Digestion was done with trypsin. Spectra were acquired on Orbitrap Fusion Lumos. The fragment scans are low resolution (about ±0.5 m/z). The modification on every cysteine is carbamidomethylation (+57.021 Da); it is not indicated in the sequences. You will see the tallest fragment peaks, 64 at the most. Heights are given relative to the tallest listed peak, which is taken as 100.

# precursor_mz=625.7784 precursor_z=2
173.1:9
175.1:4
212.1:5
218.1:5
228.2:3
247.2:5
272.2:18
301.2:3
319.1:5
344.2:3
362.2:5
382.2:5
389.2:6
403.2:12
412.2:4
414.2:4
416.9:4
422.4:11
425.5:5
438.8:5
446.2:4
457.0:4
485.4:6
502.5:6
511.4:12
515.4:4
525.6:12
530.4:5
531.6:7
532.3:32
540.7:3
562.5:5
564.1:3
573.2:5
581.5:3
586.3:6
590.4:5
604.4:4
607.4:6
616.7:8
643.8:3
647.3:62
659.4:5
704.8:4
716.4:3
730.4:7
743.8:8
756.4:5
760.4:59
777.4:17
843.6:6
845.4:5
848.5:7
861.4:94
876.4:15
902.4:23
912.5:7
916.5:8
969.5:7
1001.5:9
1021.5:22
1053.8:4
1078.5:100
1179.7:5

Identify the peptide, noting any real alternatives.
1. ATGCTLDEMPR, 0.99

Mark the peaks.
175.1 (y1), 272.2 (y2), 403.2 (y3), 532.3 (y4), 647.3 (y5), 760.4 (y6), 861.4 (y7), 1021.5 (y8), 511.4 (y8^2), 1078.5 (y9), 1179.7 (y10), 590.4 (y10^2), 173.1 (b2), 604.4 (b6), 848.5 (b8), 515.4 (y4-NH3), 422.4 (y7-H2O^2), 212.1 (b3-H2O), 586.3 (b6-H2O), 362.2 (a4), 616.7 (precursor-H2O^2)

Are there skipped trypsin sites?
No missed sites.

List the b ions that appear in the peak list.
b2, b6 and b8.

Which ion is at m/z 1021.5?
The peak at m/z 1021.5 belongs to y8, i.e. the last 8 residues (CTLDEMPR), charge 1+.

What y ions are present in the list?
y1, y2, y3, y4, y5, y6, y7, y8, y9 and y10.